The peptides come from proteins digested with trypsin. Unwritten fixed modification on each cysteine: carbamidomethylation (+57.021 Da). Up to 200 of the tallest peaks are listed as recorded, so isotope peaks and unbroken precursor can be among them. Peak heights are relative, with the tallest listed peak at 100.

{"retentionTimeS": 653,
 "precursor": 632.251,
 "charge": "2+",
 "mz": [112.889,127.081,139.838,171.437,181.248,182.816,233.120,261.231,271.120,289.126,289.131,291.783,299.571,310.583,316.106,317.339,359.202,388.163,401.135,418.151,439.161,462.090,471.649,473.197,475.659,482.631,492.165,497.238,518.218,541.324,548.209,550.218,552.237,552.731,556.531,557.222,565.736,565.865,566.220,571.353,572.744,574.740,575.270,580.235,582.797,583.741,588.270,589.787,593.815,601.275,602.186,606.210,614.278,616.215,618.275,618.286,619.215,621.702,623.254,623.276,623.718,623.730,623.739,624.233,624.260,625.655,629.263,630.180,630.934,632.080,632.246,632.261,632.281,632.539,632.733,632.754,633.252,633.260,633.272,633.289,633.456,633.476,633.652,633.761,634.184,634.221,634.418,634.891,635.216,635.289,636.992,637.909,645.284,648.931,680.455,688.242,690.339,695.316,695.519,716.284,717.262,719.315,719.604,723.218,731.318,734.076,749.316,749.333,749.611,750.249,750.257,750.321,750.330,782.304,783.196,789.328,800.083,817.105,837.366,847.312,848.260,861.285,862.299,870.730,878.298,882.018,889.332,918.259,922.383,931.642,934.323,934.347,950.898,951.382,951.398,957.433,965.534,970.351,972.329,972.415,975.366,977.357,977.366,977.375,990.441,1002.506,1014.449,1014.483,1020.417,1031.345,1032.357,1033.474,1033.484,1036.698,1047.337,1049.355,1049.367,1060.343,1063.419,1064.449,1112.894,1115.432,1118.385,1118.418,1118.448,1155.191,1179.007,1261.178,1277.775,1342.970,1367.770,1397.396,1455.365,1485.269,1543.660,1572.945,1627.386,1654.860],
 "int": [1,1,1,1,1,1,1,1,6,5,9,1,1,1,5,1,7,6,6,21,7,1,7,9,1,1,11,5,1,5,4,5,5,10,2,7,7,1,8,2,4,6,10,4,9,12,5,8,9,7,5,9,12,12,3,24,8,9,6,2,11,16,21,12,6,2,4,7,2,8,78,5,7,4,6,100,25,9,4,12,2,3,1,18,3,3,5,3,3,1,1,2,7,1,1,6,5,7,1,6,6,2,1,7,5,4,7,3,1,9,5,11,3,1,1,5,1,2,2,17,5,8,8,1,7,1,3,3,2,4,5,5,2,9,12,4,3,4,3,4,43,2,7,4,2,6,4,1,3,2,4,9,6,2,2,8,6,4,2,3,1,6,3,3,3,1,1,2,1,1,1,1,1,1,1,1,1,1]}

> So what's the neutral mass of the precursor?
Multiplying (m/z − 1.00728) by 2 gives a neutral mass of 1262.487 Da.

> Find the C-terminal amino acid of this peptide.
That is lysine (K).

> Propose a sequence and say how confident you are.
  CKPQMNY(+79.97)DK (prob. 99%)

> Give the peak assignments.
b2-H2O 271.120, b2 289.131, y8^2 552.237, y4-NH3 602.186, y4 619.215, precursor-H2O^2 623.254, precursor-NH3^2 623.739, precursor^2 632.246, b5 645.284, y5 750.249, y6-NH3 861.285, y6 878.298, y7 975.366

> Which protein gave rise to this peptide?
ETS domain-containing transcription factor ERF (ERF, P50548), residues 72 to 80 (other genes whose proteins hold it: 2).

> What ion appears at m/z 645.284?
It is b5 at m/z 645.284: the first 5 residues (CKPQM), charge 1+.

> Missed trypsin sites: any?
No, none.

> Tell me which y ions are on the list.
y4, y5, y6, y7 and y8.